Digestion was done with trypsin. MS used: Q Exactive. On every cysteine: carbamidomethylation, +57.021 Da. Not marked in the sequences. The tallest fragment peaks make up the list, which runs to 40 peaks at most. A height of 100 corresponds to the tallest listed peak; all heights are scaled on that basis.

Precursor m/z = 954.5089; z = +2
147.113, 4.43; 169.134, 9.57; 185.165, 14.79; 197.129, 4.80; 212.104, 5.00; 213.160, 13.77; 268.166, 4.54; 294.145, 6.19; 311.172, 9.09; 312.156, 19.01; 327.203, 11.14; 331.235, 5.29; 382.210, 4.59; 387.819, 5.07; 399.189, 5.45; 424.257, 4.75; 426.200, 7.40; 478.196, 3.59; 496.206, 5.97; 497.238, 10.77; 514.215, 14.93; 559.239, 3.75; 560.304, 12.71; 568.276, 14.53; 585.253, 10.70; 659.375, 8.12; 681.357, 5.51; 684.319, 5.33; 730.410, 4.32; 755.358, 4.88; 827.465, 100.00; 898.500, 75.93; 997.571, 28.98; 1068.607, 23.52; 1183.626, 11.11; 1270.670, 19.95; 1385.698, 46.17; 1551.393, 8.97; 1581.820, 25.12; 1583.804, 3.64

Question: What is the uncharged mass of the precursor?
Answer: Taking the proton mass 1.00728 off the m/z and then multiplying by 2 gives 1907.003 Da.

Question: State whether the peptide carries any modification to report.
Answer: No, none to report.

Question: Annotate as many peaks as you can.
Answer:
  147.11 y1 +K
  331.24 y3 +AI
  560.30 y5 +ND
  659.38 y6 +V
  730.41 y7 +A
  827.47 y8 +P
  898.50 y9 +A
  997.57 y10 +V
  1068.61 y11 +A
  1183.63 y12 +D
  1270.67 y13 +S
  1385.70 y14 +D
  1581.82 y16 +PV
  213.16 b2 +IV
  327.20 b3 +N
  424.26 b4 +P
  185.17 a2
  169.13 int PV-CO
  197.13 int PV
  212.10 int NP
  268.17 int VAP
  311.17 int VNP
  312.16 int PVD
  382.21 int PAVN
  399.19 int PVDS
  426.20 int NPVD
  497.24 int PAVND
  514.22 int PVDSD
  568.28 int PAVNDA
  585.25 int PVDSDA

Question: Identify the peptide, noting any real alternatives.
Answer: IVNPVDSDAVAPAVNDAIK
P(correct): 99%
Other contenders: none found

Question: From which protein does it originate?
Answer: D-ribose ABC transporter substrate-binding protein (FUT82_10675, A0AAE6M819, Treponema phagedenis), residues 90 to 108; it is shared, with other genes numbering 1.

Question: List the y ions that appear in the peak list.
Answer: y1, y3, y5, y6, y7, y8, y9, y10, y11, y12, y13, y14 and y16.

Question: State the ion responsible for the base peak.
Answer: The m/z 827.465 peak is y8, meaning the last 8 residues (PAVNDAIK), charge 1+.

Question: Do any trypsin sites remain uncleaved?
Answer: No, none.